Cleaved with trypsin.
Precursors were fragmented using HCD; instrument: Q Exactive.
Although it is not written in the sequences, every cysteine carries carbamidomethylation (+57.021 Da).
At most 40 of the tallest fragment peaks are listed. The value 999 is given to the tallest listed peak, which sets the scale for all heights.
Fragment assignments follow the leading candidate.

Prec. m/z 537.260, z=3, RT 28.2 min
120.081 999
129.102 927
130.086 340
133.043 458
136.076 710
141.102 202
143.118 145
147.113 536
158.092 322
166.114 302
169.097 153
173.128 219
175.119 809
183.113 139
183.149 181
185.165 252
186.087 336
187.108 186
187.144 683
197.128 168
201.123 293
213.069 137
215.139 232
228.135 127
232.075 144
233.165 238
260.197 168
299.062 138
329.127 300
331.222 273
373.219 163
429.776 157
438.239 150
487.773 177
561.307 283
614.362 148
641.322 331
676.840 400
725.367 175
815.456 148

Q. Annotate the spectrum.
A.
175.119,y1
331.222,y2
166.114,y2++
438.239,y8++
487.773,y9++
561.307,y10++
641.322,y11++
676.840,y12++
725.367,y13++
329.127,b3
158.092,y1-NH3
133.043,a1
141.102,PA-CO internal
169.097,PA internal
187.144,TI-CO internal
197.128,TI-H2O internal
215.139,TI internal
232.075,AC internal
120.081,imm. F

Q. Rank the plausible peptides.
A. CPACFVGTITGDRR
ID confidence: 99%

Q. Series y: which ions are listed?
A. y1, y2, y8, y9, y10, y11, y12 and y13.